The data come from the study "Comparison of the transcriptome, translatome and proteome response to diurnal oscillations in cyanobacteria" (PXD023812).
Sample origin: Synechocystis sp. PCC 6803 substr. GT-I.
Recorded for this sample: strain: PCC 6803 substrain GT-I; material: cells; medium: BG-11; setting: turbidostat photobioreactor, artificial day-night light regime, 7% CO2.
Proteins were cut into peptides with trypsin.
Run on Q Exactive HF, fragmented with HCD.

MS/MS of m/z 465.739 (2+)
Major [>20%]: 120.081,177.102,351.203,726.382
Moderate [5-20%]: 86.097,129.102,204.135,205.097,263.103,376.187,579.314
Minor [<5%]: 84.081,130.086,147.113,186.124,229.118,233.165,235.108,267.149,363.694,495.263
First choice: GFFDLFGK - high
Elemental formula: C47H63N9O11
Matched intensity: 98%
Bond coverage: 5 of 7
From protein: Peptide methionine sulfoxide reductase MsrA 1 (msrA1, P72622)
Protein positions: 2-9
Species: Synechocystis sp.
Matched peaks: 84.08 imm(K-17); 86.10 imm(L/I); 120.08 imm(F); 129.10 y1-18; 130.09 y1-17; 147.11 y1; 177.10 a2; 186.12 y2-18; 204.14 y2; 205.10 b2; 229.12 DL internal; 235.11 FD-28 internal; 263.10 FD internal; 351.20 y3; 363.69 y6^2+; 376.19 FDL internal; 579.31 y5; 726.38 y6